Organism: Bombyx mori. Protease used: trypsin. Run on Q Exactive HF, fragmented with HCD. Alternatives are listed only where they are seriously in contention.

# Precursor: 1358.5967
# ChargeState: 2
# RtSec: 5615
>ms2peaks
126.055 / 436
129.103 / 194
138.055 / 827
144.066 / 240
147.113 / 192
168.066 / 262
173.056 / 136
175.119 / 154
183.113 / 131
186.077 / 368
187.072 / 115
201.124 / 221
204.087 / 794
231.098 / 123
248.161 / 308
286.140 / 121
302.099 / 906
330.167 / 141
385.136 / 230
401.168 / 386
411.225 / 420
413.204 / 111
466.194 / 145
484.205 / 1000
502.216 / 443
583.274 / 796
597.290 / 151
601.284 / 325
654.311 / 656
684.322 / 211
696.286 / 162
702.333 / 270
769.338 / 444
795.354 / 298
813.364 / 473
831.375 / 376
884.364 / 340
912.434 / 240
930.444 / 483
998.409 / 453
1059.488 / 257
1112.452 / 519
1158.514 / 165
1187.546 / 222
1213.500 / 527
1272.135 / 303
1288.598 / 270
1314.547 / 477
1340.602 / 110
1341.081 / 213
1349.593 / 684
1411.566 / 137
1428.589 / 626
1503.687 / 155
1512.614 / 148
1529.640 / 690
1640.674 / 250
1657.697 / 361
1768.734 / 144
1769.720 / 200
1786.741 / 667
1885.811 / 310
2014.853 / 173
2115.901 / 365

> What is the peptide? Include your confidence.
DGEVTVTEVEQTNTTNNDDGGEYTK
Posterior probability: 0.99
Other candidates: n/a

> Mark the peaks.
y1	147.113
y2	248.161
y3	411.225
y5	597.290
y6	654.311
y7	769.338
y8	884.364
y9	998.409
y10	1112.452
y11	1213.500
y12	1314.547
y13	1428.589
y14	1529.640
y15	1657.697
y16	1786.741
y17	1885.811
y18	2014.853
y19	2115.901
y21^2	1158.514
b2	173.056
b3	302.099
b4	401.168
b5	502.216
b6	601.284
b7	702.333
b8	831.375
b9	930.444
b10	1059.488
b11	1187.546
b12	1288.598
b14	1503.687
y1-H2O	129.103
y13-NH3	1411.566
y14-NH3	1512.614
y15-NH3	1640.674
y16-H2O	1768.734
y16-NH3	1769.720
b5-H2O	484.205
b6-H2O	583.274
b7-H2O	684.322
b8-H2O	813.364
b9-H2O	912.434
parent-H2O^2	1349.593
VT-H2O internal	183.113
GE internal	187.072
VT internal	201.124
TE internal	231.098
GEV internal	286.140
EVT internal	330.167

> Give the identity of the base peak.
m/z 484.205, ion b5-H2O, the first 5 residues (DGEVT), charge 1+ after loss of water.